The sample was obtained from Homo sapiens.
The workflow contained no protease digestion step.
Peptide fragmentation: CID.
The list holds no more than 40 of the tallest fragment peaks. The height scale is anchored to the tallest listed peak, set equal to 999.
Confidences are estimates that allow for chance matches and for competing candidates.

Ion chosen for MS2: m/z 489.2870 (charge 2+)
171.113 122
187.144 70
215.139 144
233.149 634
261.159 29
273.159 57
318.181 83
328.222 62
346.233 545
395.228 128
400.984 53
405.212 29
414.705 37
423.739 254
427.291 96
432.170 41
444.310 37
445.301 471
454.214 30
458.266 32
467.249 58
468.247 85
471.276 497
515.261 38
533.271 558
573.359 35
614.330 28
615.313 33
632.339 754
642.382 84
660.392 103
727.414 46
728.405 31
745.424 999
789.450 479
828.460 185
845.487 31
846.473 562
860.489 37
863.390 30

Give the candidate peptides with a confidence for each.
VAFSQVLTI (almost certain)

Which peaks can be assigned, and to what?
{"b2": 171.113, "y2-H2O": 215.139, "y2": 233.149, "b3": 318.181, "y3-H2O": 328.222, "y3": 346.233, "b4": 405.212, "y4-H2O": 427.291, "y4": 445.301, "b5-H2O": 515.261, "b5": 533.271, "y5": 573.359, "b6-H2O": 614.330, "b6-NH3": 615.313, "b6": 632.339, "y6-H2O": 642.382, "y6": 660.392, "b7-H2O": 727.414, "b7": 745.424, "y7-H2O": 789.450, "b8-H2O": 828.460, "b8": 846.473, "y8-H2O": 860.489}

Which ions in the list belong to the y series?
y2, y3, y4, y5 and y6.